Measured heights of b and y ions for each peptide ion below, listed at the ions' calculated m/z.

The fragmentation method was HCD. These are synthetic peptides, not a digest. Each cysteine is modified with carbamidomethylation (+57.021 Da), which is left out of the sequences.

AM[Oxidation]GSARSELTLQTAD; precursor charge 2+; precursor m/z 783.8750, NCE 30
205.082=190 y2, 219.080=206 b2, 306.130=383 y3, 434.188=262 y4, 510.743=485 b10++,
567.285=186 b11++, 631.314=286 b12++, 681.838=320 b13++, 806.346=230 b8, 919.430=514 b9,
1020.478=779 b10, 1133.562=999 b11, 1133.580=999 y10, 1261.620=580 b12

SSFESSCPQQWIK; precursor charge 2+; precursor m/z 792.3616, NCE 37
147.113=601 y1, 175.071=188 b2, 260.197=256 y2, 322.140=176 b3, 446.276=481 y3,
451.182=101 b4, 574.335=217 y4, 799.446=999 y6, 959.477=185 y7, 1046.509=137 y8,
1133.541=407 y9, 1262.583=134 y10

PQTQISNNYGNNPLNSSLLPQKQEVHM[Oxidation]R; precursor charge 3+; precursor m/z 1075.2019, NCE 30
175.119=65 y1, 226.119=999 b2, 230.110=204 y3++, 322.154=59 y2, 327.166=486 b3,
455.225=596 b4, 459.213=241 y3, 472.243=45 y7++, 558.282=44 y4, 568.309=453 b5,
584.798=516 y9++, 641.340=164 y10++, 655.341=46 b6, 687.324=35 y5, 769.384=50 b7,
784.914=51 y13++, 815.383=234 y6, 841.936=113 y14++, 883.427=119 b8, 898.478=33 y15++,
943.478=107 y7, 947.004=190 y16++, 1004.026=108 y17++, 1046.490=117 b9, 1061.047=47 y18++,
1089.558=135 y19++, 1168.589=847 y9, 1228.111=50 y21++, 1281.673=150 y10, 1328.648=149 y23++,
1331.597=149 b12, 1481.789=50 y12, 1499.744=134 y26++